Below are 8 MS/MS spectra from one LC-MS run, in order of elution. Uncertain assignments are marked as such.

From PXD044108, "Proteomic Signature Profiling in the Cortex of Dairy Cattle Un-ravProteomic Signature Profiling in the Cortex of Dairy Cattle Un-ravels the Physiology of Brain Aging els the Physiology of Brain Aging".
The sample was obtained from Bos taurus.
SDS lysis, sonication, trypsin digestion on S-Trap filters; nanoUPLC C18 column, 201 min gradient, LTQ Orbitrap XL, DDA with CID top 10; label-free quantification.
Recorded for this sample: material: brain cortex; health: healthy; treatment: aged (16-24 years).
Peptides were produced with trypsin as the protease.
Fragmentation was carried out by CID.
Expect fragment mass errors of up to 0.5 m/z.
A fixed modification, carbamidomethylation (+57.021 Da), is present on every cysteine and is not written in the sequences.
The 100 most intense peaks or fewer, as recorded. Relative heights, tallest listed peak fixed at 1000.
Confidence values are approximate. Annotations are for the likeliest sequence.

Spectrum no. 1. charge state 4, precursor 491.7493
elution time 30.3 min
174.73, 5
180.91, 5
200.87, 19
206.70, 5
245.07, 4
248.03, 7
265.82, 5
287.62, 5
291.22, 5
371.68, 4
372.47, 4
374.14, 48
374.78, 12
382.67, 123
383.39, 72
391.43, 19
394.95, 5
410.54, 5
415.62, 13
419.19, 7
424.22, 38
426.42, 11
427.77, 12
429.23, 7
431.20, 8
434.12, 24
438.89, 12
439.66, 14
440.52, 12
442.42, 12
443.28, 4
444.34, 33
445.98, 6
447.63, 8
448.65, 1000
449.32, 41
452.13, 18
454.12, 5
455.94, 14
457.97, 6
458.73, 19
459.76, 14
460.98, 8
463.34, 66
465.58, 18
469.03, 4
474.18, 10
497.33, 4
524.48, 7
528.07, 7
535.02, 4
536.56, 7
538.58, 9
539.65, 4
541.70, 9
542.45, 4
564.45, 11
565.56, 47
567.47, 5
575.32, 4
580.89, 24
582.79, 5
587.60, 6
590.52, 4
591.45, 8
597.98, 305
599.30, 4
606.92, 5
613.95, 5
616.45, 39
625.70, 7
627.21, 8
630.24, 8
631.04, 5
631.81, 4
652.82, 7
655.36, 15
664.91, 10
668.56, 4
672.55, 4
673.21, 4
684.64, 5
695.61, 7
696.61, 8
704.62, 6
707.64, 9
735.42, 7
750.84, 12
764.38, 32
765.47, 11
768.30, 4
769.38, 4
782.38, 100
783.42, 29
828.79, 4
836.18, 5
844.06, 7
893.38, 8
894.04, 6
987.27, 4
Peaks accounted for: 382.67 b7-H2O 2+ or y7-H2O 2+, 448.65 y8 2+, 580.89 y16 3+, 782.38 y7 or b7
What it could be:
1) (pyro)-QINKLSDQSANSNSVFTK | 0.60

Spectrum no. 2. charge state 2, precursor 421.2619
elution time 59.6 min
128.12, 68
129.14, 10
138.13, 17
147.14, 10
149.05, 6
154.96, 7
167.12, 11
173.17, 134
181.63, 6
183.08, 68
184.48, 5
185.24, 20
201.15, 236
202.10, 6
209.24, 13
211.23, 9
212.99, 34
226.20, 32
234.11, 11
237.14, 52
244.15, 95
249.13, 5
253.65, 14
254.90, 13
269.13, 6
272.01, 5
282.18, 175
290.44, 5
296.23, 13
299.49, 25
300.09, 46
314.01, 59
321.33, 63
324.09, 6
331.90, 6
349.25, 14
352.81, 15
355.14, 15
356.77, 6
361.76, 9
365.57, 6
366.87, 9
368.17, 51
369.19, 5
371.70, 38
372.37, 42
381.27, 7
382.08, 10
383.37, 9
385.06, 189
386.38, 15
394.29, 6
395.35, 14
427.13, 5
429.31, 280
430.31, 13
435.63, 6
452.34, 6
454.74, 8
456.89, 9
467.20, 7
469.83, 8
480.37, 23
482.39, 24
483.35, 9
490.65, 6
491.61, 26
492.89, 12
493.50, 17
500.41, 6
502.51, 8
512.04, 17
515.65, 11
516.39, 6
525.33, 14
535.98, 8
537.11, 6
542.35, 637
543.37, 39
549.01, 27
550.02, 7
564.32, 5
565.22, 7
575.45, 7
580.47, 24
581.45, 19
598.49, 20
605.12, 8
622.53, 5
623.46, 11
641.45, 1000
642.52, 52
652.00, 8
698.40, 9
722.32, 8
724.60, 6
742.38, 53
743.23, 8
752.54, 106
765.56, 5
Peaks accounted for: 173.17 a2, 183.08 b2-H2O, 201.15 b2, 226.20 y2-H2O, 244.15 y2, 282.18 b3-H2O, 300.09 b3, 321.33 y6 2+, 372.37 y3, 542.35 y5, 543.37 y5 M+1, 580.47 b6-H2O, 641.45 y6, 642.52 y6 M+1
What it could be:
1) EAVVAKPK | 0.99

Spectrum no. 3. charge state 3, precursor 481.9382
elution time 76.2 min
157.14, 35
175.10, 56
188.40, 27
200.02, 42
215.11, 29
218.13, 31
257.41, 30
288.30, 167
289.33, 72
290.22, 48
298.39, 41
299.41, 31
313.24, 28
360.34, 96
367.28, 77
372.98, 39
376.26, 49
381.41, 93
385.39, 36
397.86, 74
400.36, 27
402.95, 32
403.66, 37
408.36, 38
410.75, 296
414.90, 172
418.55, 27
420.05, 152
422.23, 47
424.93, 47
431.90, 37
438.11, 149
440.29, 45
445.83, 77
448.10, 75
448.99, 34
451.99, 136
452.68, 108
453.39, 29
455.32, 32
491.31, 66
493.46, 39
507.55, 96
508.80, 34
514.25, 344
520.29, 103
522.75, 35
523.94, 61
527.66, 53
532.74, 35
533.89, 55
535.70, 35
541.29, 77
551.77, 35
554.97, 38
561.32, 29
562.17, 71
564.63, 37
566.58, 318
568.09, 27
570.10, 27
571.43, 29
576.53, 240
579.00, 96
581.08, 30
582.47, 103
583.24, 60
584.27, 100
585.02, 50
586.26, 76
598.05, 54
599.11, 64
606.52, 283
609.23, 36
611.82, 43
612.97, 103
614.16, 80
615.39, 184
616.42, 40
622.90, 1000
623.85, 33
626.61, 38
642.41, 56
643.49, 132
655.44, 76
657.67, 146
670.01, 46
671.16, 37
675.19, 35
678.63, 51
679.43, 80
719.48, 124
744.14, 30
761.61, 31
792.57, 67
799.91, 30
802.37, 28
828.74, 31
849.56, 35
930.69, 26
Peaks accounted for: 175.10 y1, 288.30 y2, 313.24 b3, 414.90 y6 2+, 514.25 y4, 566.58 y9 2+, 579.00 b10 2+, 622.90 y10 2+, 642.41 y5, 802.37 b7
What it could be:
1) AKLSSEWKPEIR | 0.99

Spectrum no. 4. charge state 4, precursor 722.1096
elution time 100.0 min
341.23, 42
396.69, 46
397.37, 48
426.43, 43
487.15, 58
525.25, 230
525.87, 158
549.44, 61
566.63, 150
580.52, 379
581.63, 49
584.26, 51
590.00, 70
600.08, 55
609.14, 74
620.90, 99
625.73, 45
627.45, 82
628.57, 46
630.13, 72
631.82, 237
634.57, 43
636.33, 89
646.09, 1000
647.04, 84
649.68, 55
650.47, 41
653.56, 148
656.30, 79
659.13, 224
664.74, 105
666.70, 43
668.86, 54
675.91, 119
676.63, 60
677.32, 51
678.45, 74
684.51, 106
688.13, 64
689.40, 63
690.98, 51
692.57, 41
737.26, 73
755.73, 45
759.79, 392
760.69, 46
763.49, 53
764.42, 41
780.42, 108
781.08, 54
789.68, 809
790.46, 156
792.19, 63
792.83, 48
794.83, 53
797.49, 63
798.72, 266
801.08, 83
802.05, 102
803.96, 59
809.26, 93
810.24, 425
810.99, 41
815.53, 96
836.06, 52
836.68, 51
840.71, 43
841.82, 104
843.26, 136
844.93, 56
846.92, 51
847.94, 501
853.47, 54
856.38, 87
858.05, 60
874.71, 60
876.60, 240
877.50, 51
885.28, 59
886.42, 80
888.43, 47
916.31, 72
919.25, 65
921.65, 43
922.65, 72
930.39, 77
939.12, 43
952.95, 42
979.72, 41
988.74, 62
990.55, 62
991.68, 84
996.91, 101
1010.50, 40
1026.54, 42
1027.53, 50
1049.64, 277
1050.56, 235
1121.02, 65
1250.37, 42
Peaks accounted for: 525.25 y9 2+, 646.09 y11 2+, 664.74 y17 3+, 675.91 b12-H2O 2+, 759.79 y13 2+, 789.68 b14-H2O 2+, 798.72 b14 2+, 801.08 y14-H2O 2+, 810.24 y14 2+, 876.60 b8-H2O, 996.91 y17 2+, 1049.64 y9, 1050.56 y9 M+1
What it could be:
1) ESEPPKLIDEETNIIQPSTEHTYSK | 0.90

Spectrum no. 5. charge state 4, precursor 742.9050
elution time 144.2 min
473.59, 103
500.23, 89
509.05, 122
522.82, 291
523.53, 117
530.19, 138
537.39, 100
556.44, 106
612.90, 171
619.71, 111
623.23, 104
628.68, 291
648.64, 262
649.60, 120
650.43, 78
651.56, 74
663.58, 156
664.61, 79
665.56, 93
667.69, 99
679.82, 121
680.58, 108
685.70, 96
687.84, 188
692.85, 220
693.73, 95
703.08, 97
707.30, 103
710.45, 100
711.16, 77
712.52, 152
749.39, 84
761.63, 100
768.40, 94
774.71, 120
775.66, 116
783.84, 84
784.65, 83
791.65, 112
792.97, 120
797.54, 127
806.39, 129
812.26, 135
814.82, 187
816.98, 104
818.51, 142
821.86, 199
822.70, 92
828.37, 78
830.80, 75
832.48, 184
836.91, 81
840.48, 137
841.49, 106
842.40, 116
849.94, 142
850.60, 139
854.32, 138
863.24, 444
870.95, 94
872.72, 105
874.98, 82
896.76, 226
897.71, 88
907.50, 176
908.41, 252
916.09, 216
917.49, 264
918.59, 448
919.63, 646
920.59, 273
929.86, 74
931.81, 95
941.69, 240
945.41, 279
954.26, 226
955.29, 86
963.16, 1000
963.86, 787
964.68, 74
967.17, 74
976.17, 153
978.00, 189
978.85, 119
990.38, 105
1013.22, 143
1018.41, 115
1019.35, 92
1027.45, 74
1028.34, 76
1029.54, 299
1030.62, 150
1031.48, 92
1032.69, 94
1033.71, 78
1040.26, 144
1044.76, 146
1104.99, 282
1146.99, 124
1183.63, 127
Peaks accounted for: 761.63 y7, 792.97 b14 2+, 832.48 b7, 863.24 y15 2+, 918.59 y24 3+, 919.63 y16 2+, 945.41 b8, 963.16 y17 2+, 967.17 b17-H2O 2+, 976.17 b17 2+, 1027.45 b9-NH3, 1040.26 b18 2+
What it could be:
1) SKDKEEDLVSLNILHTQQELSTVLTK | 0.99

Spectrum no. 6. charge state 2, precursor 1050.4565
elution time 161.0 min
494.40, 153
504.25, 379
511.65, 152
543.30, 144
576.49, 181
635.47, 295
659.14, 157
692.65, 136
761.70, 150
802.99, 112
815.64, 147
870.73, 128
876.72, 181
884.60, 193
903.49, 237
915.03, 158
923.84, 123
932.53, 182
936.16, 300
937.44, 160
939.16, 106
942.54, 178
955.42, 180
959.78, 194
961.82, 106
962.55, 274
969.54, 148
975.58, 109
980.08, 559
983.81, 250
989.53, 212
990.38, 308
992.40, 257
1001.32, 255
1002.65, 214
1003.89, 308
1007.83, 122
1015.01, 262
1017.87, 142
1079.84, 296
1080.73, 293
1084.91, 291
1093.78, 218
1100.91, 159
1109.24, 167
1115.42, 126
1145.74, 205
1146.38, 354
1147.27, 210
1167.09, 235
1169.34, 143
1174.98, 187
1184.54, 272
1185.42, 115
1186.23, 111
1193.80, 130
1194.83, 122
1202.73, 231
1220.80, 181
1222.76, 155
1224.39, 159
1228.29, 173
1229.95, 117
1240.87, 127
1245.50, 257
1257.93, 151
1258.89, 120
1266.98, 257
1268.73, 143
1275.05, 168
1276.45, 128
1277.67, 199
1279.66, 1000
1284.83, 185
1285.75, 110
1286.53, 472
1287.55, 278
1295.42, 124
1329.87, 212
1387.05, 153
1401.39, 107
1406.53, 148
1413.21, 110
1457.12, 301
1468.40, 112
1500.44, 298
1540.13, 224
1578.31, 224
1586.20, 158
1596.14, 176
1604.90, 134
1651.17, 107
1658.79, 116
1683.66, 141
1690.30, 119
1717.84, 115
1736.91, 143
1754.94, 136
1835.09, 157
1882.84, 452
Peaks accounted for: 504.25 y5, 543.30 b5-H2O, 635.47 y6, 962.55 y9, 989.53 b8-H2O, 990.38 b8-NH3, 1279.66 y11, 1683.66 b14, 1882.84 b16
What it could be:
1) SVNEMMEWMNNVMSAQAK | 0.99

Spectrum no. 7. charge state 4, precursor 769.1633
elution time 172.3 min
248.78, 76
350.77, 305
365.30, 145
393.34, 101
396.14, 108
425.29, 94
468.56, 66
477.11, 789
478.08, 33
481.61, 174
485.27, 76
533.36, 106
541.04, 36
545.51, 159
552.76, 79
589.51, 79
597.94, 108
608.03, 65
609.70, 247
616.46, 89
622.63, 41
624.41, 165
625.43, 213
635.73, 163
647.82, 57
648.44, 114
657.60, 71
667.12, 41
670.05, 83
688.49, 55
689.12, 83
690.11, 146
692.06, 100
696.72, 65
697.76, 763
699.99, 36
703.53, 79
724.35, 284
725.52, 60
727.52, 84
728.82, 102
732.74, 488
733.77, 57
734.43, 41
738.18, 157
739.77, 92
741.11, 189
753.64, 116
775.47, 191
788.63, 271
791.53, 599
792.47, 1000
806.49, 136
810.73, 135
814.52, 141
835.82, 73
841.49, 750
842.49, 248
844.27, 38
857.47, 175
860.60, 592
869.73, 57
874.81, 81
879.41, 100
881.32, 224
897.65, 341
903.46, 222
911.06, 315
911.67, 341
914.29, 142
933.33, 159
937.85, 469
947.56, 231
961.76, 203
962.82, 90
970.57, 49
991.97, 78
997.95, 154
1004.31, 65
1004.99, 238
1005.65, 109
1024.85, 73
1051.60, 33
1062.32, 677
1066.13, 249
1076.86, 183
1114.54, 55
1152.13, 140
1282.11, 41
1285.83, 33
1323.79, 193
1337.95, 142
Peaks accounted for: 477.11 y8 2+, 533.36 y9 2+, 624.41 b7, 688.49 b14-H2O 2+, 697.76 b14 2+, 727.52 y12 2+, 775.47 b16 2+, 791.53 y14 2+, 860.60 y24 3+, 897.65 y16 2+, 911.67 b10, 947.56 b19 2+, 961.76 y17 2+, 1004.99 b20 2+
What it could be:
1) VPADLGAETGLQQLVGALCDLPRPEGLQR | 0.98

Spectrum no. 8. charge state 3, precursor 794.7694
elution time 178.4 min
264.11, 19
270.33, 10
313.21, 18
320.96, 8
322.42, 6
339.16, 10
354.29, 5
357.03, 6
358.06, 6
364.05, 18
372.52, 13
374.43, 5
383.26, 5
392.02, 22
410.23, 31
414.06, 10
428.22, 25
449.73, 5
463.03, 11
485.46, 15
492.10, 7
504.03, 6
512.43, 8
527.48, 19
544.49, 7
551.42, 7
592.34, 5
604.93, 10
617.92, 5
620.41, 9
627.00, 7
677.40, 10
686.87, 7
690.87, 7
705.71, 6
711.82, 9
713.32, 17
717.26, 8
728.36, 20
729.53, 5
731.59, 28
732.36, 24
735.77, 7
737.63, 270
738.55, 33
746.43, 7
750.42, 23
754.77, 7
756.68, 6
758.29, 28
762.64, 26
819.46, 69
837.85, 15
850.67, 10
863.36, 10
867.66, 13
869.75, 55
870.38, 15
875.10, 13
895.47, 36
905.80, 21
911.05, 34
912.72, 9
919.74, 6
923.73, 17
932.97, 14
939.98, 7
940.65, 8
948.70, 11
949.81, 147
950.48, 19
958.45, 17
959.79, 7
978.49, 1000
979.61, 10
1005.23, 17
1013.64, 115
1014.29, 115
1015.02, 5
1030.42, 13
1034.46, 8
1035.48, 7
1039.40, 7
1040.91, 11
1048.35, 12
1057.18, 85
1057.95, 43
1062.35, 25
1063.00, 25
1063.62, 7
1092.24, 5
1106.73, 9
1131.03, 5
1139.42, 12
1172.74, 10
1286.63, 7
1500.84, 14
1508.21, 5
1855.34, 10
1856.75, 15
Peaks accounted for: 410.23 b5-H2O, 428.22 b5, 731.59 y21-H2O 3+, 737.63 y21 3+, 762.64 y14 2+, 819.46 y15 2+, 869.75 y16 2+, 949.81 y17 2+, 978.49 y18 2+, 1013.64 y19 2+, 1057.18 y20 2+
What it could be:
1) DGPSAGCTIVTALLSLALDRPVR | 0.90